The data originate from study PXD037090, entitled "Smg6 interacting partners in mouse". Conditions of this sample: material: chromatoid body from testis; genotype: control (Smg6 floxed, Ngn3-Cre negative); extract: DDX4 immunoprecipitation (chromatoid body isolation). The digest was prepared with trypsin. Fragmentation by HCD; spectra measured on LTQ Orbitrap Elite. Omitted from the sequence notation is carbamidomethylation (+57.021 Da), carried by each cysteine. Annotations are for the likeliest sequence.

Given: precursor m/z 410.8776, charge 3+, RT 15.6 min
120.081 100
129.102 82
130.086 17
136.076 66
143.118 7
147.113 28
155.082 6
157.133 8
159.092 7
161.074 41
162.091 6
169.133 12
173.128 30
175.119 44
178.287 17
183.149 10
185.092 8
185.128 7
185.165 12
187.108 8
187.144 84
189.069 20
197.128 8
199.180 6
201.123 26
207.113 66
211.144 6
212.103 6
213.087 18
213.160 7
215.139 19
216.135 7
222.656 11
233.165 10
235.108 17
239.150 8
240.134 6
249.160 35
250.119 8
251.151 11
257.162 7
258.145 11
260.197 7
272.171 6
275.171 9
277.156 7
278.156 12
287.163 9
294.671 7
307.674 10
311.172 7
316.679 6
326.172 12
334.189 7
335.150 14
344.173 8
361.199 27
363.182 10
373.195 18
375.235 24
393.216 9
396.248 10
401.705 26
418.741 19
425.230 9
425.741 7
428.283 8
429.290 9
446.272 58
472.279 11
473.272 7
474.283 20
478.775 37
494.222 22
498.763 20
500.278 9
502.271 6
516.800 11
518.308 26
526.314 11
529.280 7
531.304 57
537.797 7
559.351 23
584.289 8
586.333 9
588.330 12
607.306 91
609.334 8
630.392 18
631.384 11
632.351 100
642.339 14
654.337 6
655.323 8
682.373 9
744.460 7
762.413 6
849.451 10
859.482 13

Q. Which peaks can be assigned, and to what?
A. y1 +K (147.113) | y2 +I (260.197) | y6 (762.413) | y7 +S (849.451) | y7^2 (425.230) | y8^2 +F (498.763) | b2 +SF (235.108) | y1-H2O (129.102) | y1-NH3 (130.086) | y4-NH3 (502.271) | a2 (207.113) | imm F (120.081)

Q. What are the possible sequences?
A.
* SFFSDKQMIK	almost certain

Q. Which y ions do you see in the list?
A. y1, y2, y6, y7 and y8.

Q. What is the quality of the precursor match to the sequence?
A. Calculated m/z 410.8778 implies an error of -0.4 ppm.

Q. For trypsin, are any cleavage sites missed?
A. 1, after K6.

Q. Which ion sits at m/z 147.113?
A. The ion observed at m/z 147.113 is y1. It represents the last residue (K), charge 1+.